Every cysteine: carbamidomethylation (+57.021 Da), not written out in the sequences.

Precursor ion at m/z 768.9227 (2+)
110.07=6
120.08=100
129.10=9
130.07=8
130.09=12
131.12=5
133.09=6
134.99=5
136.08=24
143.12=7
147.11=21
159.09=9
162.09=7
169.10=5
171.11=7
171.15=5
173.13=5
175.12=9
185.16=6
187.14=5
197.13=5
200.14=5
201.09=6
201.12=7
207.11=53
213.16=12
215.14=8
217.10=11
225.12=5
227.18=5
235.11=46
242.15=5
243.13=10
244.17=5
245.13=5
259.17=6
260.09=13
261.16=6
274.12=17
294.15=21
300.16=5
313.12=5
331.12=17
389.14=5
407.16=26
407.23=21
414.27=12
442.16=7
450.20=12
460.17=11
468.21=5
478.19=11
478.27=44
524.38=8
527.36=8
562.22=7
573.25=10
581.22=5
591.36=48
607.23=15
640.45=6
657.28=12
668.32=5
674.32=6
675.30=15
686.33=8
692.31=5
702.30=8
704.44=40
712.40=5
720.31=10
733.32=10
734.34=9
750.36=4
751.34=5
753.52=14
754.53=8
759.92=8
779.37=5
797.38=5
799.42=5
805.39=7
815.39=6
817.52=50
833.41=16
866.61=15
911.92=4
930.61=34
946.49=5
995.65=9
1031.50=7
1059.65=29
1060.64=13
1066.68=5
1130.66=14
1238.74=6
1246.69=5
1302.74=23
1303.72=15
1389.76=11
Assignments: 147.11 is y1 +K, 294.15 is y2 +M(ox), 407.23 is y3 +L, 478.27 is y4 +A, 591.36 is y5 +L, 704.44 is y6 +I, 817.52 is y7 +L, 930.61 is y8 +L, 1059.65 is y9 +E, 1302.74 is y12 +GDA, 1389.76 is y13 +S, 235.11 is b2 +FS, 407.16 is b4 +GD, 478.19 is b5 +A, 607.23 is b6 +E, 720.31 is b7 +L, 833.41 is b8 +L, 946.49 is b9 +I, 129.10 is y1-H2O, 130.09 is y1-NH3, 414.27 is y4-CH4SO, 527.36 is y5-CH4SO, 753.52 is y7-CH4SO, 866.61 is y8-CH4SO, 995.65 is y9-CH4SO, 1238.74 is y12-CH4SO, 217.10 is b2-H2O, 274.12 is b3-H2O, 389.14 is b4-H2O, 815.39 is b8-H2O, 207.11 is a2, 450.20 is a5, 759.92 is precursor-H2O²⁺, 201.09 is internal AE, 215.14 is internal EL-CO, 225.12 is internal EL-H2O, 227.18 is internal LL, 243.13 is internal EL, 260.09 is internal SGD, 331.12 is internal SGDA, 120.08 is imm(F)
Match: FSGDAELLILALM(ox)K
Chance of being right: 99%
Error: +2.6 ppm
Intensity explained: 66%
From protein: Nex-1 (WBGene00099462, A0A2A6CHH4)
Neutral mass: 1535.831 Da
Order not fixed by the main ion series: G3-D4

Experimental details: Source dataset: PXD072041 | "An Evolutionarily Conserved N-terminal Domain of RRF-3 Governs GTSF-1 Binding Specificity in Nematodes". Organisms in this study: Caenorhabditis briggsae and Pristionchus pacificus. For digestion, trypsin was used. Spectra were recorded on Q Exactive Plus using HCD fragmentation.